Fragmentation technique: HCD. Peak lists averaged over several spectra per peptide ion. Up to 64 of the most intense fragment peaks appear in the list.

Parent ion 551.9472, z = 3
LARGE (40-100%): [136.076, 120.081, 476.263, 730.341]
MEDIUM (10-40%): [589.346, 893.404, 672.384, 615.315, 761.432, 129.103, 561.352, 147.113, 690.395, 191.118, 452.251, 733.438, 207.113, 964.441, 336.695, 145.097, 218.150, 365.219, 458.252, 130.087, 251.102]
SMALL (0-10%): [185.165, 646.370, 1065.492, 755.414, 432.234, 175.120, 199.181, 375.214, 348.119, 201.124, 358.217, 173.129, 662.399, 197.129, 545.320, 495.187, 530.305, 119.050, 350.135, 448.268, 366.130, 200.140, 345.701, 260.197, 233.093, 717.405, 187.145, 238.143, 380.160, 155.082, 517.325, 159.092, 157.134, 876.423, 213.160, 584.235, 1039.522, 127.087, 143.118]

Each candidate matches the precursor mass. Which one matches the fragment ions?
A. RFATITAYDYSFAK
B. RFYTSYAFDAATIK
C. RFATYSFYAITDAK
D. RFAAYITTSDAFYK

A
Matched b and y ions stand at 16 for A, 2 for B, 4 for C and 3 for D.

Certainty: 99%
Assignments:
imm. F	120.08
y1-H2O	129.10
y1-NH3	130.09
imm. Y	136.08
y1	147.11
y2-H2O	200.14
y2-NH3	201.12
y2	218.15
int YS-H2O	233.09
int YS	251.10
b6-H2O++	336.70
b6++	345.70
int DYS-H2O	348.12
int AYD	350.14
y3	365.22
int DYS	366.13
b3	375.21
a4	448.27
y4	452.25
b4-H2O	458.25
b4	476.26
a5	561.35
b5	589.35
y5	615.32
a6	662.40
b6-H2O	672.38
b6	690.40
y6	730.34
a7	733.44
b7	761.43
y7	893.40
y8	964.44
b9	1039.52
y9	1065.49